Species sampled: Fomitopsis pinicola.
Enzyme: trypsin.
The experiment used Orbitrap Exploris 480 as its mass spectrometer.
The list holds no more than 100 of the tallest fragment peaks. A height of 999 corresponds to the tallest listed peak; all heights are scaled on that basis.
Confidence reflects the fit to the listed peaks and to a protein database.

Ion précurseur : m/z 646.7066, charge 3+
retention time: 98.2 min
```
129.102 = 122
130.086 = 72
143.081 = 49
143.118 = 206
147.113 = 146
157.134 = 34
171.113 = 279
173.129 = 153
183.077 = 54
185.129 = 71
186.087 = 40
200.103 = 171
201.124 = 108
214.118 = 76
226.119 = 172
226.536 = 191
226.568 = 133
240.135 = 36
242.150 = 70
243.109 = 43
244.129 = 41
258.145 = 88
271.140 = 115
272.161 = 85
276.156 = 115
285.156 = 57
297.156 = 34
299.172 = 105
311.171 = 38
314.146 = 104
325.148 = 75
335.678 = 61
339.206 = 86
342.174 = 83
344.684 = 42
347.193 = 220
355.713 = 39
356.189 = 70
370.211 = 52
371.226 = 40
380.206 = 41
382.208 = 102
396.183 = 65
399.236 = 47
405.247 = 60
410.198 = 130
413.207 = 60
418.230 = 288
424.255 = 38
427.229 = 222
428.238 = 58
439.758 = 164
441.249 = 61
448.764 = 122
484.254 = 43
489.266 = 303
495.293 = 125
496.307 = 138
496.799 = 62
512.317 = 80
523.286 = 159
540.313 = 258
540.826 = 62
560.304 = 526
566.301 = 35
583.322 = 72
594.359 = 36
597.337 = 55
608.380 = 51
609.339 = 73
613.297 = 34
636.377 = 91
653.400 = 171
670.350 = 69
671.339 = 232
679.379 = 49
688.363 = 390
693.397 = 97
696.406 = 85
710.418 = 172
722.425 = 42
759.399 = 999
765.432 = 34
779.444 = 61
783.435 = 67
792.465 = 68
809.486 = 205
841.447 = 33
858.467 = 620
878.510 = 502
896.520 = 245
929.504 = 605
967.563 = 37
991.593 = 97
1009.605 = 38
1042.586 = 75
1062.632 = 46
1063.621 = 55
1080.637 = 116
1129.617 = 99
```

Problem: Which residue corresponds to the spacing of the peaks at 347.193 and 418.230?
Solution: Spacing 71.037 -> alanine (A), residue mass 71.037.

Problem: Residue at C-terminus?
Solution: Lysine, written K.

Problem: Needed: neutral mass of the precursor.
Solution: Computed: 1937.098 Da. Method: (m/z − 1.00728) × 3.

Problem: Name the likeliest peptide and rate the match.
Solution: LGANAILGVSIAVAQAAAAEK - near certain

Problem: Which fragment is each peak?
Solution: y1-H2O = 129.102; y1-NH3 = 130.086; internal AA = 143.081; a2 = 143.118; y1 = 147.113; internal AI-CO = 157.134; b2 = 171.113; internal SI-CO = 173.129; internal AI = 185.129; internal AN = 186.087; internal AQ = 200.103; internal SI = 201.124; internal AAA = 214.118; internal GVS-H2O = 226.119; b3 = 242.150; internal GAN = 243.109; internal GVS = 244.129; y2-H2O = 258.145; internal AQA = 271.140; internal SIA = 272.161; y2 = 276.156; internal AAAA = 285.156; internal NAI = 299.172; internal GANA = 314.146; y7-H2O²⁺ = 335.678; internal AQAA = 342.174; y7²⁺ = 344.684; y3 = 347.193; b4 = 356.189; internal ANAI = 370.211; internal VSIA = 371.226; y8²⁺ = 380.206; a5 = 399.236; y4 = 418.230; b5 = 427.229; y5 = 489.266; a6 = 512.317; b6-NH3 = 523.286; b6 = 540.313; y6 = 560.304; b7-NH3 = 636.377; b7 = 653.400; y7-H2O = 670.350; y7-NH3 = 671.339; y7 = 688.363; b8-NH3 = 693.397; b8 = 710.418; y8 = 759.399; b9-NH3 = 792.465; b9 = 809.486; y9-NH3 = 841.447; y9 = 858.467; b10-H2O = 878.510; b10 = 896.520; y10 = 929.504; b11-H2O = 991.593; b11 = 1009.605; y11 = 1042.586; b12-H2O = 1062.632; b12-NH3 = 1063.621; b12 = 1080.637; y12 = 1129.617

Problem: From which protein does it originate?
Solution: phosphopyruvate hydratase (DAEQUDRAFT_722048, A0A165TH39, Daedalea quercina), residues 106 to 126 (not unique: other genes encoding it, 1).